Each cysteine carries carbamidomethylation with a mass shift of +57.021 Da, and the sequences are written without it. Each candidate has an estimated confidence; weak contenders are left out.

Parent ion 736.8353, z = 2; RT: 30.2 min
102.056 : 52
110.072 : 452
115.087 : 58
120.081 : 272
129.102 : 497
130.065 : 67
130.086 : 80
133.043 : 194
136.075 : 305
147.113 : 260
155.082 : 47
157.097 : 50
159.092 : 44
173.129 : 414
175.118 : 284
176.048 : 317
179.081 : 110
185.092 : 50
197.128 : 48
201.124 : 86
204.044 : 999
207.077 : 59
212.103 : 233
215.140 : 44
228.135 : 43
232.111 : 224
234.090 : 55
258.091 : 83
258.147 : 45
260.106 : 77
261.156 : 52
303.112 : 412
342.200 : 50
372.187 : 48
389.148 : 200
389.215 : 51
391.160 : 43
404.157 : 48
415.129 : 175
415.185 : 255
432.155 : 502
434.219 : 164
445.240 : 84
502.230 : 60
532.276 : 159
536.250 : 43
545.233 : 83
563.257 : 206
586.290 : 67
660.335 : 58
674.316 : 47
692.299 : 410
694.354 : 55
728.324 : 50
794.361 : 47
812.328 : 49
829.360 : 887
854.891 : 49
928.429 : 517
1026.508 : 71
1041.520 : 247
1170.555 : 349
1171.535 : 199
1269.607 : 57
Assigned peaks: y1 at 175.118, y3 at 434.219, y4 at 563.257, y5 at 692.299, y6 at 829.360, y6^2 at 415.185, y7 at 928.429, y8 at 1041.520, y9 at 1170.555, y10 at 1269.607, b1 at 204.044, b2 at 303.112, b3 at 432.155, b4 at 545.233, y6-17 at 812.328, a1 at 176.048, a3 at 404.157, p-17^2 at 728.324, internal-MQ-28 at 232.111, internal-MQ at 260.106, internal-VEL at 342.200, internal-EMQ at 389.148, immonium E at 102.056, immonium H at 110.072, immonium C(cam) at 133.043
Rank 1: [Carbamyl]-CVELVHEEMQR - secure
Share of listed intensity explained: 62%; Measured neutral mass: 1471.656 Da; Residues whose order the peaks leave open: M9-Q10

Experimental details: Organism of origin: Homo sapiens. Recorded for this sample: material: lung tissue; clinical group: lung squamous cell carcinoma tumor; method: label-free LC-MS/MS, Q Exactive, basic reversed-phase fractionation; fraction: bRPLC fraction 02. Proteins were subjected to digestion with trypsin. These are HCD spectra.